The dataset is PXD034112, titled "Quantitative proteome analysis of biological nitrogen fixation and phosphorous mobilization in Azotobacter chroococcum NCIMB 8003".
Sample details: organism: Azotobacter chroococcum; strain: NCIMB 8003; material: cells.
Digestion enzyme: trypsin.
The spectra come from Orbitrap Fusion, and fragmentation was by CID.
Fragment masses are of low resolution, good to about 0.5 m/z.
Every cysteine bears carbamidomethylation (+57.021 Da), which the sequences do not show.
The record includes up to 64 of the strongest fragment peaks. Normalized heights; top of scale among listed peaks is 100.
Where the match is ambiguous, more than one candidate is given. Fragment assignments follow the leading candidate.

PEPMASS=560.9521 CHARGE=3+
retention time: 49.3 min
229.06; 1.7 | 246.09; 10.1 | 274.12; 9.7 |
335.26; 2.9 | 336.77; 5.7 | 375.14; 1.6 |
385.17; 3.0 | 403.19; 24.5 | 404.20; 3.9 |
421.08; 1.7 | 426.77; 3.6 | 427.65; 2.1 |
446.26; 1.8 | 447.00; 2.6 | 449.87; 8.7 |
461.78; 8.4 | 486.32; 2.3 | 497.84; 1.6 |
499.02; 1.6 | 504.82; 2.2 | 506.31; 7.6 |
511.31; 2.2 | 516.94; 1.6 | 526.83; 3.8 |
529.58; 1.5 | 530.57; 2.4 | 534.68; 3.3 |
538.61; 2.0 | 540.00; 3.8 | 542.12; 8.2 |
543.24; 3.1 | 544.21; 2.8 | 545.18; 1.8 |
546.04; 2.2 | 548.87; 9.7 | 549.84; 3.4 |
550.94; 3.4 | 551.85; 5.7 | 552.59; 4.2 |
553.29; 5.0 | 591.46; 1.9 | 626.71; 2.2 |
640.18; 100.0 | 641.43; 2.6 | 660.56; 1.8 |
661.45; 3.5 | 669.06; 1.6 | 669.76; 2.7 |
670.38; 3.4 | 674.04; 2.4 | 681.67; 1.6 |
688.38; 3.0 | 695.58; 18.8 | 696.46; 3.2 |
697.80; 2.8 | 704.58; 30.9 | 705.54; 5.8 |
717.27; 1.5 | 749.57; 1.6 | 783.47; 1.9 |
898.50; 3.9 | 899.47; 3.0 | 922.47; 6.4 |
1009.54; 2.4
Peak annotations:
* 335.26 = y2+ +CR
* 688.38 = y5+ +HSE
* 898.50 = y7+ +PI
* 449.87 = y7++
* 506.31 = y8++ +L
* 542.12 = y9++ +A
* 640.18 = y11++ +PV
* 704.58 = y12++ +E
* 274.12 = b2+ +CL
* 403.19 = b3+ +E
* 674.04 = b12++
* 695.58 = y12-H2O++
* 385.17 = b3-H2O+
* 246.09 = a2+
* 404.20 = b3+ 13C
Best candidate: CLEPVALPIHSECR (very strong)
Mods: only the fixed ones
Calculated monoisotopic mass: 1679.8123 Da
Error: +13.1 ppm
Explained intensity: 61%
Bonds covered: 7 of 13
Neutral mass: 1679.834 Da